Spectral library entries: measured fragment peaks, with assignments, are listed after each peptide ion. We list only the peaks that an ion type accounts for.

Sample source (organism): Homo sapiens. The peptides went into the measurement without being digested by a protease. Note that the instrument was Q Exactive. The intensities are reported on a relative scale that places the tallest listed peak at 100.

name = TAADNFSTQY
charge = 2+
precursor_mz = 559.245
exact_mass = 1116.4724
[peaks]
136.076	100% = Y immonium
145.097	55% = a2
173.092	54% = b2
182.081	94% = y1
212.104	9% = TQ-H2O internal
230.114	25% = TQ internal
292.129	42% = y2-H2O
293.113	66% = y2-NH3
301.115	18% = ADN internal
359.158	11% = b4
394.161	13% = y3-NH3
448.183	16% = ADNF internal
455.190	12% = b5-H2O
456.173	25% = b5-NH3
473.199	39% = b5
602.256	13% = b6-H2O
603.240	25% = b6-NH3
620.269	31% = b6
689.288	17% = b7-H2O
END
How sure: 99%